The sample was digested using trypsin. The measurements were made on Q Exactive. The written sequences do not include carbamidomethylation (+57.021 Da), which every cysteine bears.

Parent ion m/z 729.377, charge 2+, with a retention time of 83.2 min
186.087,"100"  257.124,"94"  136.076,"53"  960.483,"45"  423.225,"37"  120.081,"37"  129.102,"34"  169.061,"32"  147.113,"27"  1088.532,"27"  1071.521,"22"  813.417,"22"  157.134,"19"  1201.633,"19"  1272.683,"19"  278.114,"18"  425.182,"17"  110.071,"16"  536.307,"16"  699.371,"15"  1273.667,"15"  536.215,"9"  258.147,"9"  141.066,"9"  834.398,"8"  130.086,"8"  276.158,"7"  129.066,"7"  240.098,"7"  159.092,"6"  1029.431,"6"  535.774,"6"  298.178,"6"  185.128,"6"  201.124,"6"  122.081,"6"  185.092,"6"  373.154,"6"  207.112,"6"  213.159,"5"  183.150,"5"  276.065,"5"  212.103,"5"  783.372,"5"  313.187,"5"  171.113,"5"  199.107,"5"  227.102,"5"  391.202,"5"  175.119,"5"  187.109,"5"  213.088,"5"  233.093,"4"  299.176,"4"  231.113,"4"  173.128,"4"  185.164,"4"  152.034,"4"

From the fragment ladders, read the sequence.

Precursor neutral mass is 1456.739 Da (m/z 729.377, charge state 2+).

From a start of water plus a proton (19.018), the y ions read from the C-terminal end:
y1 147.113: +128.095 = K
y2 276.158: +129.045 = E
y3 423.225: +147.067 = F
y4 536.307: +113.082 = L/I
y5 699.371: +163.064 = Y
y6 813.417: +114.046 = N
y7 960.483: +147.066 = F
y8 1088.532: +128.049 = Q
y9 1201.633: +113.101 = L/I
Going from the last y ion to the whole peptide (MH+): 256.11 = tentatively Q + Q

The b series goes from the N-terminus, and its starting value is a proton (1.007):
b2 186.087: +185.080 = a gap that could be A + N, or G + Q
b3 257.124: +71.037 = A

Putting the steps together: [185.080]ALQFNYLFEK. This is not a full sequence. L stands for leucine or isoleucine, which have the same mass.

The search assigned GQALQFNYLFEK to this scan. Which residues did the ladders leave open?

Gap 185.080 -> GQ (185.080)
The whole peptide comes to 1456.735 Da, against 1456.739 measured.

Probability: 99%
Annotated peaks:
| m/z | ion |
|---|---|
| 120.081 | Imm-F |
| 129.102 | y1-H2O |
| 130.086 | y1-NH3 |
| 136.076 | Imm-Y |
| 147.113 | y1 |
| 157.134 | internal AL-CO |
| 169.061 | b2-NH3 |
| 185.128 | internal AL |
| 186.087 | b2 |
| 240.098 | b3-NH3 |
| 257.124 | b3 |
| 258.147 | y2-H2O |
| 276.158 | y2 |
| 278.114 | internal NY |
| 313.187 | internal QAL |
| 423.225 | y3 |
| 425.182 | internal FNY |
| 535.774 | y8-H2O^2 |
| 536.307 | y4 |
| 699.371 | y5 |
| 813.417 | y6 |
| 960.483 | y7 |
| 1071.521 | y8-NH3 |
| 1088.532 | y8 |
| 1201.633 | y9 |